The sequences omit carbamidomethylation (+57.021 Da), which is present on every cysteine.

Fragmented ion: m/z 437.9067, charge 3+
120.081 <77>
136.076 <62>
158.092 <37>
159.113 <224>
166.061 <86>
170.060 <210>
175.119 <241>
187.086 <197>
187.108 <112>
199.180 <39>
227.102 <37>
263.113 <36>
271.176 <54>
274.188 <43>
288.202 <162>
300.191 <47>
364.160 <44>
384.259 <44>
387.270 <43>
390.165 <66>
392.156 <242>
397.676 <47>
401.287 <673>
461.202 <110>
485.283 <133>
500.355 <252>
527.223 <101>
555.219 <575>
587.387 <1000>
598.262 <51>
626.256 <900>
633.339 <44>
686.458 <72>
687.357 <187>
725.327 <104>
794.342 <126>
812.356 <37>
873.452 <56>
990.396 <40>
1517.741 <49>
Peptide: (+27.99)-HPEYAVSVLLR [good]
Modified residues: formylation on the N-terminus
Molecular formula: C60H94N16O17
Bond coverage: 10 of 10
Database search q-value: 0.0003
Protein: Albumin (ALB, P02769)
Protein positions: 361-371
Observed mass: 1310.698 Da
Fragment ions:
120.081 <77> <?>
136.076 <62> <Imm-Y>
158.092 <37> <y_1-NH3>
159.113 <224> <internal VS-CO>
166.061 <86> <b_1>
170.060 <210> <?>
175.119 <241> <y_1>
187.086 <197> <?>
187.108 <112> <internal VS>
199.180 <39> <?>
227.102 <37> <internal PE>
263.113 <36> <b_2>
271.176 <54> <y_2-NH3>
274.188 <43> <?>
288.202 <162> <y_2>
300.191 <47> <internal SVL>
364.160 <44> <a_3>
384.259 <44> <y_3-NH3>
387.270 <43> <?>
390.165 <66> <internal PEY>
392.156 <242> <b_3>
397.676 <47> <b_7-H2O++>
401.287 <673> <y_3>
461.202 <110> <internal PEYA>
485.283 <133> <?>
500.355 <252> <y_4>
527.223 <101> <a_4>
555.219 <575> <b_4>
587.387 <1000> <y_5>
598.262 <51> <a_5>
626.256 <900> <b_5>
633.339 <44> <?>
686.458 <72> <y_6>
687.357 <187> <?>
725.327 <104> <b_6>
794.342 <126> <b_7-H2O>
812.356 <37> <b_7>
873.452 <56> <?>
990.396 <40> <?>
1517.741 <49> <?>

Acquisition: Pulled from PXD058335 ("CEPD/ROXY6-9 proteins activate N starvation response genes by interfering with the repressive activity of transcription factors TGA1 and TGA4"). Taxonomy: Arabidopsis thaliana. Roots labeled with 150 µM biotin for 1 h; streptavidin bead enrichment of biotinylated proteins, SDS-PAGE in-gel trypsin digest, C18 StageTip cleanup; nanoLC-MS/MS on Q Exactive HF, DDA top10 HCD. Proteins were digested with trypsin. Measurements were performed with Q Exactive HF as the instrument. Multiply charged fragments may be listed at their singly charged m/z, since the data were charge-deconvoluted.